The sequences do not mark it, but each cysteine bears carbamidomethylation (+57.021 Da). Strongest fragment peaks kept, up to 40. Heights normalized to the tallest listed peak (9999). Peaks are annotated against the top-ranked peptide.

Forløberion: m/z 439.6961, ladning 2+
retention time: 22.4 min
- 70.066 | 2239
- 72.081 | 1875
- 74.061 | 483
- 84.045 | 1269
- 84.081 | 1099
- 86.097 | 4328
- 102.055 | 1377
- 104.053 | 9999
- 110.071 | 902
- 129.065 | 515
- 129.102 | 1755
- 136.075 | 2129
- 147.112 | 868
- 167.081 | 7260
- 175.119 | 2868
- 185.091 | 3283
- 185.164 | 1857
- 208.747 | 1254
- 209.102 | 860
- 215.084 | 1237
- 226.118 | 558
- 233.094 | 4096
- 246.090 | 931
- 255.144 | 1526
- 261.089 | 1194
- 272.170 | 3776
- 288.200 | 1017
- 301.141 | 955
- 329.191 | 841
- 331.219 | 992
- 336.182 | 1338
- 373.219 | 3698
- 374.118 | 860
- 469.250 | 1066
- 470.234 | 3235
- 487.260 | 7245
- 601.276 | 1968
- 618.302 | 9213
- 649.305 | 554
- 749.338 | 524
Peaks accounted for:
70.066 → immonium P
74.061 → immonium T
84.045 → immonium E-H2O
102.055 → a1
104.053 → immonium M
175.119 → y1
233.094 → a2
246.090 → MN internal
255.144 → y2-NH3
261.089 → b2
272.170 → y2
301.141 → y5-NH3^2+
373.219 → y3
374.118 → b3-H2O
469.250 → y4-H2O
470.234 → y4-NH3
487.260 → y4
601.276 → y5-NH3
618.302 → y5
749.338 → y6
Peptide: EMMNTPR
Match probability: 0.99
Elemental formula: C34H59N11O12S2
Intensity explained: 63%
Cleavages seen: 6 of 6
Residues the ladder does not order: none

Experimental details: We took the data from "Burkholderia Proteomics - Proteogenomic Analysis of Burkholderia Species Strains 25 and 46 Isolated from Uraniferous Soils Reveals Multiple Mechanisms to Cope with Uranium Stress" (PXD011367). The specimen is from Burkholderia sp. H5.7(2011). Conditions of this sample: strain: SRS-46; genome: SAMN08567954; material: cells; treatment: untreated (no uranium); dose: 0 µM uranium; time: 1 day; medium: 4 M medium with 0.04% yeast extract. The protein sample was treated with trypsin for digestion. What were the spectra measured on? Q Exactive.